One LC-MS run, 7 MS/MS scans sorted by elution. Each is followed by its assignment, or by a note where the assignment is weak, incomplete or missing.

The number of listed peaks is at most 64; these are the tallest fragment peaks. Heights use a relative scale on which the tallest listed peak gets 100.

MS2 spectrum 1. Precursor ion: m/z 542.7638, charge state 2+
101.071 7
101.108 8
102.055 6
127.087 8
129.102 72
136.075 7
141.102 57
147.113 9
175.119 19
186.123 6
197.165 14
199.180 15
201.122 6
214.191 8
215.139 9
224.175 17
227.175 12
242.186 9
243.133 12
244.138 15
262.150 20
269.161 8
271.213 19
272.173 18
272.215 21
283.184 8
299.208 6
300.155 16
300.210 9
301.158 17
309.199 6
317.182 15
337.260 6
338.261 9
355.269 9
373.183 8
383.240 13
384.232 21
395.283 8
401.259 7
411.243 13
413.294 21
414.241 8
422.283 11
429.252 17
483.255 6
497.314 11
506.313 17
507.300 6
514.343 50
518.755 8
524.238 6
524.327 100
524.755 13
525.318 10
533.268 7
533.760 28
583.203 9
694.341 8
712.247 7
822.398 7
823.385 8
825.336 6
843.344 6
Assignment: KLLEGEESR + an aluminium ion in place of three protons (+23.958 Da) (site open)
P(correct): 0.90
Peak identities:
  175.12 y1
  262.15 y2
  843.34 y7
  242.19 b2
  355.27 b3
  694.34 b6
  823.39 b7
  244.14 y2-H2O
  373.18 y3-H2O
  583.20 y5-H2O
  712.25 y6-H2O
  825.34 y7-H2O
  224.18 b2-H2O
  337.26 b3-H2O
  101.11 a1
  214.19 a2
  533.76 parent-H2O(2+)
  300.16 int LEG
  102.06 imm E

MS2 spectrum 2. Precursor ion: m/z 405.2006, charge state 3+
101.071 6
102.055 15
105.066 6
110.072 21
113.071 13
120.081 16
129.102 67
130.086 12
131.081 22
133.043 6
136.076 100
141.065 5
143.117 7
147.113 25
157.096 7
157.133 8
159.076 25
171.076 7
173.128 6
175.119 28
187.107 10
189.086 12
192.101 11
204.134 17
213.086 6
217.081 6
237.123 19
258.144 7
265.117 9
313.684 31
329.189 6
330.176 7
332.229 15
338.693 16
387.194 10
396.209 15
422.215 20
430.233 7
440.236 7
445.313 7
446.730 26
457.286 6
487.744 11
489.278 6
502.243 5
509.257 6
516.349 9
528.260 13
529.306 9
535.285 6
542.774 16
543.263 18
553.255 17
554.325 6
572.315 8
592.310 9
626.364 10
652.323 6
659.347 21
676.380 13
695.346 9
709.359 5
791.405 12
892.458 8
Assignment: GTYTDC(cam)AIK(cam)K
P(correct): 0.75
Peak identities:
  147.11 y1
  332.23 y2
  445.31 y3
  516.35 y4
  676.38 y5
  338.69 y5(2+)
  791.41 y6
  396.21 y6(2+)
  892.46 y7
  446.73 y7(2+)
  528.26 y8(2+)
  159.08 b2
  129.10 y1-H2O
  130.09 y1-NH3
  659.35 y5-NH3
  330.18 y5-NH3(2+)
  141.07 b2-H2O
  131.08 a2
  133.04 imm C(cam)
  136.08 imm Y

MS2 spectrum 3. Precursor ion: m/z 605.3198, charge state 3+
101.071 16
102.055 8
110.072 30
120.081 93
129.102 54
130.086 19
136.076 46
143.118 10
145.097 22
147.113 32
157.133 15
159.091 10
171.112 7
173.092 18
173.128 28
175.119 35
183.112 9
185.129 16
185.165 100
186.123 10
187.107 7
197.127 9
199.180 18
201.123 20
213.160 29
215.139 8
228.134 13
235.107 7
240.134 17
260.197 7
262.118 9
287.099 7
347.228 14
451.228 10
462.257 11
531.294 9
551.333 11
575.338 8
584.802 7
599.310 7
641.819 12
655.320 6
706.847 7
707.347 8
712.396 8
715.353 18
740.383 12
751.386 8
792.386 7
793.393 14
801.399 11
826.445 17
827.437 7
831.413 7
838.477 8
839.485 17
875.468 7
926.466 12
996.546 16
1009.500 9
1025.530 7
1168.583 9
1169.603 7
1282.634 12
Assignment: VITAFND(cam)GLNHLDSLK
P(correct): 0.75
Peak identities:
  147.11 y1
  260.20 y2
  347.23 y3
  462.26 y4
  575.34 y5
  712.40 y6
  826.45 y7
  996.55 y9
  1168.58 y10
  584.80 y10(2+)
  1282.63 y11
  641.82 y11(2+)
  715.35 y12(2+)
  801.40 y14(2+)
  213.16 b2
  129.10 y1-H2O
  130.09 y1-NH3
  706.85 y12-NH3(2+)
  792.39 y14-H2O(2+)
  185.17 a2
  599.31 parent-H2O(3+)
  143.12 int GL-CO
  145.10 int TA-CO
  171.11 int GL
  173.09 int TA
  173.13 int SL-CO
  183.11 int SL-H2O
  197.13 int IT-H2O
  201.12 int SL
  215.14 int IT
  228.13 int LN
  262.12 int FN
  287.10 int ND(cam)
  110.07 imm H
  120.08 imm F
  707.35 y12-NH3(2+) 13C

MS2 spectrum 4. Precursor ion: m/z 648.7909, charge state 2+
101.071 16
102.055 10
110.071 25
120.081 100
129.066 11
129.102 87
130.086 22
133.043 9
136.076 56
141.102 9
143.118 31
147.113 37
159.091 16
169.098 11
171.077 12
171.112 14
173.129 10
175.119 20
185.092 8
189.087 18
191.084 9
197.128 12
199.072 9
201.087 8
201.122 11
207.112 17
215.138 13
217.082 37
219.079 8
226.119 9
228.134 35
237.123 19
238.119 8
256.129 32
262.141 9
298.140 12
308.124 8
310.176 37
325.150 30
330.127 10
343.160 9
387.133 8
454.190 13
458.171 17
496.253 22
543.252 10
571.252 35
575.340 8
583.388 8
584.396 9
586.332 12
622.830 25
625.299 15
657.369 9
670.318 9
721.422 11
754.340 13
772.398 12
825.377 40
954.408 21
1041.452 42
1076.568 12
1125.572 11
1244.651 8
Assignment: (fo)-NISEAEEWYK
P(correct): 0.90
Peak identities:
  147.11 y1
  310.18 y2
  496.25 y3
  625.30 y4
  754.34 y5
  825.38 y6
  1041.45 y8
  256.13 b2
  343.16 b3
  129.10 y1-H2O
  130.09 y1-NH3
  238.12 b2-H2O
  325.15 b3-H2O
  454.19 b4-H2O
  228.13 a2
  330.13 int EAE
  102.06 imm E
  136.08 imm Y
  159.09 imm W

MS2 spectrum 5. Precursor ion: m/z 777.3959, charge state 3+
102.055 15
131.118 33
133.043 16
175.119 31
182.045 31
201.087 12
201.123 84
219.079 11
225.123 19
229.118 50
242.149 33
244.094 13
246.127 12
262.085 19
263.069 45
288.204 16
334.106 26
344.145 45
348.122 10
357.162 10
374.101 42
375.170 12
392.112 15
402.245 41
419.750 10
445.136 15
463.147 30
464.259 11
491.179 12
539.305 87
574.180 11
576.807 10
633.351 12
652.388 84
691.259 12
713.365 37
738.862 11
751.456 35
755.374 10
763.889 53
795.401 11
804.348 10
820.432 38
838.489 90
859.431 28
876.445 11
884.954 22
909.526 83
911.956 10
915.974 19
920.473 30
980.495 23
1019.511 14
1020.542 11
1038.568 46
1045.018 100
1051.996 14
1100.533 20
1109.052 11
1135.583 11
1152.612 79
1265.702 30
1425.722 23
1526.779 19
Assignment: LQEEIQLRE(cam)EAENNLAAFR
P(correct): 0.25
Runners-up: LQEEIQLREE(cam)AENNLAAFR (prob. 0.25); LQEEIQLREEAE(cam)NNLAAFR (prob. 0.20)
Peak identities under the best match:
  175.12 y1
  464.26 y4
  738.86 y12(2+)
  795.40 y13(2+)
  859.43 y14(2+)
  915.97 y15(2+)
  980.50 y16(2+)
  1045.02 y17(2+)
  1109.05 y18(2+)
  242.15 b2
  1100.53 y18-NH3(2+)
  225.12 b2-NH3
  102.06 imm E

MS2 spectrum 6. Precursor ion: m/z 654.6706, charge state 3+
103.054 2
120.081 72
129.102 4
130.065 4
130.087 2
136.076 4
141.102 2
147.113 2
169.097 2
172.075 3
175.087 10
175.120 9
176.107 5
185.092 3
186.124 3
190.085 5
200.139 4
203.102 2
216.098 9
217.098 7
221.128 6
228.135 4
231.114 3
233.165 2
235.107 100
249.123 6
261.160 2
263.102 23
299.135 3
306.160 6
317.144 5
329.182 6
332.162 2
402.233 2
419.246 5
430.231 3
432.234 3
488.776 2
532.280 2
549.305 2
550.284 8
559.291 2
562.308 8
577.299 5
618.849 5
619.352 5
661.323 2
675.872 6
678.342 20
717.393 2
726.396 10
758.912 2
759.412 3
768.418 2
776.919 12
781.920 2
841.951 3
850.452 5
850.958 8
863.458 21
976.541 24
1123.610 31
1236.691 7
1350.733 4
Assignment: DFFTTNLFLK(cam)QMLMR
P(correct): 0.90
Peak identities:
  175.12 y1
  306.16 y2
  419.25 y3
  550.28 y4
  678.34 y5
  863.46 y6
  432.23 y6(2+)
  976.54 y7
  488.78 y7(2+)
  1123.61 y8
  562.31 y8(2+)
  1236.69 y9
  618.85 y9(2+)
  1350.73 y10
  675.87 y10(2+)
  726.40 y11(2+)
  776.92 y12(2+)
  850.45 y13(2+)
  263.10 b2
  661.32 y5-NH3
  717.39 y11-H2O(2+)
  841.95 y13-NH3(2+)
  235.11 a2
  185.09 int TT-H2O
  200.14 int NL-CO
  203.10 int TT
  216.10 int TN
  221.13 int FT-CO
  228.14 int NL
  231.11 int FT-H2O
  233.17 int LF-CO
  249.12 int FT
  261.16 int LF
  299.14 int TTN-H2O
  317.14 int TTN
  329.18 int TNL
  430.23 int TTNL
  120.08 imm F
  619.35 y9(2+) 13C
  850.96 y13(2+) 13C

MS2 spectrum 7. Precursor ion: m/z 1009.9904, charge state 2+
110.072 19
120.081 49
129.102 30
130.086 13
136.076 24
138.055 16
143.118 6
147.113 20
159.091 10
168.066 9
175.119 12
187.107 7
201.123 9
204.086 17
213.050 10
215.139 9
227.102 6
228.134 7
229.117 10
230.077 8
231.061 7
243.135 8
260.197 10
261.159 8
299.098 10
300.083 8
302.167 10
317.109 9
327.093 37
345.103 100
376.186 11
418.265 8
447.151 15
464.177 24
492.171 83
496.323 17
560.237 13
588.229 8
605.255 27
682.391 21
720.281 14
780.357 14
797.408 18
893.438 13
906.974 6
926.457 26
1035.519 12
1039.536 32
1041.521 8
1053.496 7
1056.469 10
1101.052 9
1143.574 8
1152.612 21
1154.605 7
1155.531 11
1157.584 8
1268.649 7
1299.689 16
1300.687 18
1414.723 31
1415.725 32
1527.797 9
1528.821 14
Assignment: (fo)-SDNFIDFLLEDGEHVIK
P(correct): 0.85
Peak identities:
  147.11 y1
  260.20 y2
  496.32 y4
  682.39 y6
  797.41 y7
  926.46 y8
  1039.54 y9
  1152.61 y10
  1299.69 y11
  1414.72 y12
  1527.80 y13
  231.06 b2
  345.10 b3
  492.17 b4
  605.26 b5
  720.28 b6
  129.10 y1-H2O
  130.09 y1-NH3
  213.05 b2-H2O
  327.09 b3-H2O
  588.23 b5-NH3
  317.11 a3
  464.18 a4
  201.12 int ID-CO
  215.14 int LE-CO
  229.12 int ID
  230.08 int DN
  243.14 int LE
  261.16 int FI
  376.19 int FID
  110.07 imm H
  120.08 imm F
  1300.69 y11 13C
  1415.73 y12 13C

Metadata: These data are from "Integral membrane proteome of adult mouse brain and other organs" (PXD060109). The sample derives from Mus musculus. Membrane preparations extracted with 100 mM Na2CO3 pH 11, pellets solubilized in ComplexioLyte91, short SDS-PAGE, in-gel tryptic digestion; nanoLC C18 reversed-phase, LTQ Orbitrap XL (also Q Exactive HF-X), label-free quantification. The sample: genotype: wild type; material: bladder; extract: integral membrane fraction (carbonate-extracted); time: adult. Digestion of the proteins employed trypsin.